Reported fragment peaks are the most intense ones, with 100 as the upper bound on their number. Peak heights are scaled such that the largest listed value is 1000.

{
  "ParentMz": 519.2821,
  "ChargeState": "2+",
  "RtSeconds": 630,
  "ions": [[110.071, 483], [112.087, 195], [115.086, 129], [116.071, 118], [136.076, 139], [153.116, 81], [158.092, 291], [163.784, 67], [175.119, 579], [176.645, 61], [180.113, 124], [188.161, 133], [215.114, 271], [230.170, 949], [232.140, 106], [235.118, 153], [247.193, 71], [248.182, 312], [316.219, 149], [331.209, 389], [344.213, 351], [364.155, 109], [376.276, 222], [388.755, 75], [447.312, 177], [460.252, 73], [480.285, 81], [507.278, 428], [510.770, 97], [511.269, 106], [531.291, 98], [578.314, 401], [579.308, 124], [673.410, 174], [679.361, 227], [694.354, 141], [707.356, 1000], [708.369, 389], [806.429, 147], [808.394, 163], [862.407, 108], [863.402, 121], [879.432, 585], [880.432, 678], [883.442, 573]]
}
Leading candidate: [TMT6plex]-NYAEVGR [almost certain]
Formula: C42[13C]4H73N12[15N]O14
Error: -0.8 ppm
Share of listed intensity explained: 54%
Bonds covered: 6 of 6
Source protein: Haptoglobin-related protein (HPR, P00739)
Measured neutral mass: 1036.550 Da
Residues the ladder does not order: none
Peak assignments: y1 (175.119), y2 (232.140), y3 (331.209), y4 (460.252), y5 (531.291), y6 (694.354), b1 (344.213), b2 (507.278), b3 (578.314), b4 (707.356), b5 (806.429), y1-17 (158.092), y2-17 (215.114), a1 (316.219), a4 (679.361), p-17(2+) (510.770), imm. R-17 (112.087), imm. Y (136.076), tag ion (230.170), p-17(2+) 13C (511.269)

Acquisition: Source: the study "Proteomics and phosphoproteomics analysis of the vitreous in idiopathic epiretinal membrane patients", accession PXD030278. Sample: Homo sapiens. Proteins were digested with trypsin. Instrument: Orbitrap Exploris 480; fragmentation: HCD.